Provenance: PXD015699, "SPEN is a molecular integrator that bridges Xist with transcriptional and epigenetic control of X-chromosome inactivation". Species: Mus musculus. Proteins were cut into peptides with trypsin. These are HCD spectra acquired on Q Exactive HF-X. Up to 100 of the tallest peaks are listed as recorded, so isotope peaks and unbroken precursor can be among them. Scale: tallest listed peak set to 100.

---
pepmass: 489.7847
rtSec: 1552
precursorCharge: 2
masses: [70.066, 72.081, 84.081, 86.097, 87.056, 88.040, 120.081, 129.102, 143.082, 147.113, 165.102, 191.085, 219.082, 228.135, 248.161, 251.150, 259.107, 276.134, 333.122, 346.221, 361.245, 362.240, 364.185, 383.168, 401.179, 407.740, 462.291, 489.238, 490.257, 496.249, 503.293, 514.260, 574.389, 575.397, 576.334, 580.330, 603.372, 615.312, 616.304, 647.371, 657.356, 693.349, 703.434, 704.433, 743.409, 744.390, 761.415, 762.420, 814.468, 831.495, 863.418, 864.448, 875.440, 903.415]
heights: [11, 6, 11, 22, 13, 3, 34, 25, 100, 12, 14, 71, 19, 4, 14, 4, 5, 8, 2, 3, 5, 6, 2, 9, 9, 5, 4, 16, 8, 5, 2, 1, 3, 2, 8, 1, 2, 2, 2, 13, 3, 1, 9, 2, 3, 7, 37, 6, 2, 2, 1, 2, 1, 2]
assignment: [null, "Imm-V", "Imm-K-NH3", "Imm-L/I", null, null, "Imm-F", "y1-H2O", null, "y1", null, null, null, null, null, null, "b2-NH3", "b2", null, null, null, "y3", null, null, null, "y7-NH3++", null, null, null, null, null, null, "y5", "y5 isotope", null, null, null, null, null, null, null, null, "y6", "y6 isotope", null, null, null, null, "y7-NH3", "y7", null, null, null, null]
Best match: FQEVIKSK (almost certain, 99%)
Elemental formula: C45H75N11O13
Precursor error: +0.3 ppm
Share of listed intensity explained: 28%
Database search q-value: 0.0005
Neutral mass: 977.555 Da